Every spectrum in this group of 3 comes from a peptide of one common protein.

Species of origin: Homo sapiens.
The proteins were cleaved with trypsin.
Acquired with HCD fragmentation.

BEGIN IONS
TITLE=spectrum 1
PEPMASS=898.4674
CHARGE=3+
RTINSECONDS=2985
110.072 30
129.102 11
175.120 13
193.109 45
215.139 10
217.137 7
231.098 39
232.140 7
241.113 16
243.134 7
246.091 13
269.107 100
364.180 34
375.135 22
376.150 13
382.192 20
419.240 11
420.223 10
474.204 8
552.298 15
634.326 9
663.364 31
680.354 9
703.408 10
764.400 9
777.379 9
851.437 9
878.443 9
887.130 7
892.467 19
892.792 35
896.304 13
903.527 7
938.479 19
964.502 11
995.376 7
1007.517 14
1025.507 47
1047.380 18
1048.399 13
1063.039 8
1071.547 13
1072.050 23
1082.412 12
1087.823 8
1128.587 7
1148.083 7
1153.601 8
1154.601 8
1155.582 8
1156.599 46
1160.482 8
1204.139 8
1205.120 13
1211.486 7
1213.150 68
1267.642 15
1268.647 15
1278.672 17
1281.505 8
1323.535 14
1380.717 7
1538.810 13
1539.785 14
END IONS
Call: HMIGLQSSSTLGTLNKSSSTPFPFR
Probability correct: 0.99
Fragment matches:
* 110.072 = Imm-H
* 175.120 = y1
* 215.139 = int TL
* 241.113 = a2
* 269.107 = b2
* 364.180 = b3-18
* 382.192 = b3
* 419.240 = y3
* 552.298 = b5
* 634.326 = y11^2
* 663.364 = y5
* 680.354 = b6
* 764.400 = y6
* 851.437 = y7
* 892.467 = precursor-18^3
* 892.792 = precursor-17^3
* 938.479 = y8
* 1007.517 = y19^2
* 1025.507 = y9
* 1063.039 = y20-17^2
* 1071.547 = y20^2
* 1072.050 = y20^2+i
* 1148.083 = y22-17^2
* 1153.601 = y10
* 1154.601 = y10+i
* 1155.582 = b11
* 1156.599 = y22^2
* 1204.139 = y23-18^2
* 1213.150 = y23^2
* 1267.642 = y11
* 1268.647 = y11+i
* 1278.672 = y24^2
* 1380.717 = y12
* 1538.810 = y14

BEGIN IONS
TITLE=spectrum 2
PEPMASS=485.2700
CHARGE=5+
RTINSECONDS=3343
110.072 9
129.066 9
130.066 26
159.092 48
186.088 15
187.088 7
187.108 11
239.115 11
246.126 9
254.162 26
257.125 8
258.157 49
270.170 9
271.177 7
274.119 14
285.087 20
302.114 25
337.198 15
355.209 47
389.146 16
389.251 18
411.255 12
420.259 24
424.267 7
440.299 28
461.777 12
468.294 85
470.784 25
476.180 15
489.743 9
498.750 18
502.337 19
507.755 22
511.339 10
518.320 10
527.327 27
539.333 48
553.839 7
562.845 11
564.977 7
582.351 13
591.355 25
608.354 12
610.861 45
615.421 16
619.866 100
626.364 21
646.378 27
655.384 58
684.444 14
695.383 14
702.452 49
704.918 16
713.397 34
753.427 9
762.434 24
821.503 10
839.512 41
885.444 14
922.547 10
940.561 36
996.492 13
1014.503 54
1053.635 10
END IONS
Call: RPTLASSWDVAGGALTHSLLLTR
Probability correct: 0.99
Fragment matches:
* 110.072 = Imm-H
* 129.066 = int AG
* 159.092 = Imm-W
* 186.088 = int AGG
* 239.115 = int TH
* 246.126 = int SW-28
* 254.162 = b2
* 257.125 = int AGGA
* 258.157 = y2-18
* 270.170 = b5^2
* 274.119 = int SW
* 302.114 = int WD
* 337.198 = b3-18
* 355.209 = b3
* 389.146 = int SWD
* 389.251 = y3
* 411.255 = y7-18^2
* 420.259 = y7^2
* 440.299 = a4
* 461.777 = y8-18^2
* 468.294 = b4
* 470.784 = y8^2
* 476.180 = int SSWD
* 498.750 = b9-18^2
* 502.337 = y4
* 507.755 = b9^2
* 511.339 = a5
* 518.320 = y9-18^2
* 527.327 = y9^2
* 539.333 = b5
* 553.839 = y10-18^2
* 562.845 = y10^2
* 582.351 = y11-18^2
* 591.355 = y11^2
* 608.354 = b6-18
* 610.861 = y12-18^2
* 615.421 = y5
* 619.866 = y12^2
* 626.364 = b6
* 646.378 = y13-18^2
* 655.384 = y13^2
* 684.444 = y6-18
* 695.383 = b7-18
* 702.452 = y6
* 704.918 = y14^2
* 713.397 = b7
* 753.427 = y15-18^2
* 762.434 = y15^2
* 821.503 = y7-18
* 839.512 = y7
* 922.547 = y8-18
* 940.561 = y8
* 996.492 = b9-18
* 1014.503 = b9
* 1053.635 = y9

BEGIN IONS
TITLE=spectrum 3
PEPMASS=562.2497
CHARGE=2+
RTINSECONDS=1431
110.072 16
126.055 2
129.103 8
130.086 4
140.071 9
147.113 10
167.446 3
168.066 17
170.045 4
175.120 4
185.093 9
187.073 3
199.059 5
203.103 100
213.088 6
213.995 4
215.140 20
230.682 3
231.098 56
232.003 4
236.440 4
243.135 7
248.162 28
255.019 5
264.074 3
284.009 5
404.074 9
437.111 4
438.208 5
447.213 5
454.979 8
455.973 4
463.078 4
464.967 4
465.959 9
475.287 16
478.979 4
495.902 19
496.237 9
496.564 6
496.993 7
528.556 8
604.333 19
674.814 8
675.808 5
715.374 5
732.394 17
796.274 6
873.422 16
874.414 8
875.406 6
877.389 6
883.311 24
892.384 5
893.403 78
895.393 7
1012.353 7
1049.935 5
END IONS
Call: TEC[Carbamidomethyl]Q[Deamidated]ENITK
Probability correct: 0.95
Fragment matches:
* 129.103 = y1-18
* 130.086 = y1-17
* 147.113 = y1
* 203.103 = a2
* 213.088 = b2-18
* 215.140 = int IT
* 231.098 = b2
* 248.162 = y2
* 438.208 = y7-18^2
* 447.213 = y7^2
* 475.287 = y4
* 604.333 = y5
* 715.374 = y6-18
* 875.406 = y7-18
* 893.403 = y7

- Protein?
  ATPase PAAT (PAAT, Q9H8K7).

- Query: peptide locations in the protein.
  RPTLASSWDVAGGALTHSLLLTR (13-35), HMIGLQSSSTLGTLNKSSSTPFPFR (236-260), TECQENITK (351-359).

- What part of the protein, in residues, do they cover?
  Covered: 57 of 445 residues = 13%.